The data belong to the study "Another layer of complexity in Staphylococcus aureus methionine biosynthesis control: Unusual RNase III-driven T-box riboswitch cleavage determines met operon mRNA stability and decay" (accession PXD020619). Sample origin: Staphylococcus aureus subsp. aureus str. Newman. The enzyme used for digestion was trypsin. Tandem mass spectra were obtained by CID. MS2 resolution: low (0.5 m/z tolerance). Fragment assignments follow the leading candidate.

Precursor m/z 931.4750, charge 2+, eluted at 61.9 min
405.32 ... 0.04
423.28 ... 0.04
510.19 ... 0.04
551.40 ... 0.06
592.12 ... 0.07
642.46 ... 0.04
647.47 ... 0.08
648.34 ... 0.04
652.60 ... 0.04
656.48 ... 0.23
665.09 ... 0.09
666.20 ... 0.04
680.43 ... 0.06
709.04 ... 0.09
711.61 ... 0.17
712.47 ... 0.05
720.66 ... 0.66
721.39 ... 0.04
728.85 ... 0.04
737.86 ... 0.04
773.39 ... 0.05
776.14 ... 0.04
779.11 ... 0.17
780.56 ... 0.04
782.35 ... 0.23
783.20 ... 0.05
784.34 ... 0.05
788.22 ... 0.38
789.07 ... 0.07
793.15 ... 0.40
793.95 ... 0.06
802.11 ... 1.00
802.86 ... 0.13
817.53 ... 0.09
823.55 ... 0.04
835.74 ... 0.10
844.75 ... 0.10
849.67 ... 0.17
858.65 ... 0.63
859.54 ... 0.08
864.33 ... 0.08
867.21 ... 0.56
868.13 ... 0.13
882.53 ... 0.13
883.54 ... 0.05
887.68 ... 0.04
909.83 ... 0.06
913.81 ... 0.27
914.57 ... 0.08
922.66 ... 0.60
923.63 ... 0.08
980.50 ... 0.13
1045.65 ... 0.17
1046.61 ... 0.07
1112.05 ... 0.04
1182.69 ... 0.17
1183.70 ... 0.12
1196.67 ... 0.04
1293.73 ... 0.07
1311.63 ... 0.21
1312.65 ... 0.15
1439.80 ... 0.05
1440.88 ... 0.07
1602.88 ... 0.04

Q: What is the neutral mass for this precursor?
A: A neutral mass of 1860.935 Da follows from (m/z − 1.00728) × 2.

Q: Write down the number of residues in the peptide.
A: 15 residues long.

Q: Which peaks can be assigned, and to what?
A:
405.32 y3-H2O
423.28 y3
551.40 y4
656.48 b11(2+)
680.43 y5
720.66 b12(2+)
782.35 y12(2+)
793.15 b13-H2O(2+)
802.11 b13(2+)
817.53 y6
858.65 b14(2+)
867.21 y14(2+)
882.53 b8
883.54 b8 13C
922.66 precursor-H2O(2+)
980.50 y7
1045.65 b9
1046.61 b9 13C
1182.69 b10
1183.70 b10 13C
1196.67 y9
1293.73 b11-H2O
1311.63 b11
1312.65 b11 13C
1439.80 b12
1602.88 b13

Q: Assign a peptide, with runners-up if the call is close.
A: EGLPLRSEYHEQYLK
Chance of being right: 99%
Competing matches: n/a

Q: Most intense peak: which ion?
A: The peak at m/z 802.11 is assigned to b13(2+), which represents the first 13 residues (EGLPLRSEYHEQY), charge 2+.

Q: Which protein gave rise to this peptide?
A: 5-methyltetrahydropteroyltriglutamate--homocysteine methyltransferase (metE, A6QE38), residues 594 to 608.

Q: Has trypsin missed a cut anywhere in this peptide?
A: 1 missed, following R6.

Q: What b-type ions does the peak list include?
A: b8, b9, b10, b11, b12, b13 and b14.